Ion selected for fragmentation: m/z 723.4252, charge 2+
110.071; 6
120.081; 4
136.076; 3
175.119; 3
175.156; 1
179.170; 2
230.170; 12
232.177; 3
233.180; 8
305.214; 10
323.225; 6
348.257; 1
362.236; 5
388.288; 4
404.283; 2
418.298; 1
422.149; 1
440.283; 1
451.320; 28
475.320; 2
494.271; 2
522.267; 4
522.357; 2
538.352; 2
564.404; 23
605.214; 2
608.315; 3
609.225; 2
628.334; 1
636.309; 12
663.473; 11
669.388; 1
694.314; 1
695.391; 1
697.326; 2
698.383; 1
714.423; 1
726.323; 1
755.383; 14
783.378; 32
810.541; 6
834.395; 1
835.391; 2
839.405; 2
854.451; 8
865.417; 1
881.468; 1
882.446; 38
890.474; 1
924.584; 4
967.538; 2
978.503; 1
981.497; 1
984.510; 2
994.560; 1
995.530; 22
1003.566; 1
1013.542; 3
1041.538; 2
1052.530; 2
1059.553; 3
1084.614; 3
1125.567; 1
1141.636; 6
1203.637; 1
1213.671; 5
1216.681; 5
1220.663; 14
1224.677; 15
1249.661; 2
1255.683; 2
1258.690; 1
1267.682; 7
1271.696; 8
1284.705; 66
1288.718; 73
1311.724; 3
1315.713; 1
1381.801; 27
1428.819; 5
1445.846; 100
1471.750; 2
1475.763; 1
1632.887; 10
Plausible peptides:
- (tmtpro)-GC(cam)NFVLK(tmtpro) (confident)
PTMs: a TMTpro tag on the N-terminus, carbamidomethylation on C2 and a TMTpro tag on K7 | Chemical formula: C53[13C]14H110N12[15N]4O16S | Theoretical neutral mass: 1444.8358 Da | Precursor error: +0.1 ppm | Share of listed intensity explained: 49% | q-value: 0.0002 | Source protein: 4'-phosphopantetheine phosphatase (Pank4, Q923S8) | Position in protein: 154-160 | Precursor neutral mass: 1444.836 Da
Fragment annotation:
451.320	y1 +K(tmtpro)
564.404	y2 +L
663.473	y3 +V
810.541	y4 +F
924.584	y5 +N
1084.614	y6 +C(cam)
362.236	b1 +(tmtpro)-G
522.267	b2 +C(cam)
636.309	b3 +N
783.378	b4 +F
882.446	b5 +V
995.530	b6 +L
865.417	b5-NH3
978.503	b6-NH3
494.271	a2
608.315	a3
755.383	a4
854.451	a5
967.538	a6
714.423	p-H2O++
1445.846	p
422.149	internal-C(cam)NF
120.081	imm F
305.214	cleaved tag

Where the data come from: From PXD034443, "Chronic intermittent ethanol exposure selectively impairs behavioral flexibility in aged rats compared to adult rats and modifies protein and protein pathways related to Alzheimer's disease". Taxon: Rattus norvegicus. Conditions of this sample: material: hippocampus; time: aged (70 weeks old at start); tmt mix: ethanol gavage and water gavage rats; fraction: 14. Digested with trypsin. The instrument in this experiment was Q Exactive HF.